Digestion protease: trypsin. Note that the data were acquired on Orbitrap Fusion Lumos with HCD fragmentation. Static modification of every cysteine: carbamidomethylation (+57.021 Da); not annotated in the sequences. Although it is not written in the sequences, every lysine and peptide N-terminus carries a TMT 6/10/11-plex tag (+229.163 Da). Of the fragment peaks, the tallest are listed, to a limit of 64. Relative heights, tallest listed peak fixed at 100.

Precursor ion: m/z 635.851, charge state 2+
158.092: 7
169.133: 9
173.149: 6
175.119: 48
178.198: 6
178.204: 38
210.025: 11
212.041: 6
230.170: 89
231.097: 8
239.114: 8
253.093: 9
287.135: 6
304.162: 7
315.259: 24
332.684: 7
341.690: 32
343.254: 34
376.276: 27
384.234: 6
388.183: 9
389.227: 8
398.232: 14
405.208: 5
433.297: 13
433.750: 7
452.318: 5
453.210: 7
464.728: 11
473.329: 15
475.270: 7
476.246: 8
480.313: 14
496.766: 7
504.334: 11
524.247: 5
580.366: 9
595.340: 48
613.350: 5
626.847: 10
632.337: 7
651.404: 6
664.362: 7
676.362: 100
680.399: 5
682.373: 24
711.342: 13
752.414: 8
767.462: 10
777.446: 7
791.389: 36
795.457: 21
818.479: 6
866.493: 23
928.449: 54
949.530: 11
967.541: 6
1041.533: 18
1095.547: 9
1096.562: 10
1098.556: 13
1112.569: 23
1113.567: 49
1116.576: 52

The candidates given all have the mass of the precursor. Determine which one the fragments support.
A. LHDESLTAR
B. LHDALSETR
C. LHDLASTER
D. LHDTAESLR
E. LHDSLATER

Answer: E

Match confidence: secure
Peak annotations: [(175.119, "y1 +R"), (304.162, "y2 +E"), (405.208, "y3 +T"), (476.246, "y4 +A"), (676.362, "y6 +SL"), (791.389, "y7 +D"), (928.449, "y8 +H"), (464.728, "y8++"), (343.254, "b1 +L"), (480.313, "b2 +H"), (595.340, "b3 +D"), (682.373, "b4 +S"), (341.690, "b4++"), (795.457, "b5 +L"), (398.232, "b5++"), (866.493, "b6 +A"), (433.750, "b6++"), (967.541, "b7 +T"), (158.092, "y1-NH3"), (287.135, "y2-NH3"), (388.183, "y3-NH3"), (664.362, "b4-H2O"), (332.684, "b4-H2O++"), (777.446, "b5-H2O"), (389.227, "b5-H2O++"), (949.530, "b7-H2O"), (475.270, "b7-H2O++"), (315.259, "a1"), (452.318, "a2"), (767.462, "a5"), (626.847, "prec-H2O++"), (231.097, "TE internal"), (253.093, "HD internal"), (453.210, "HDSL internal"), (230.170, "intact tag")]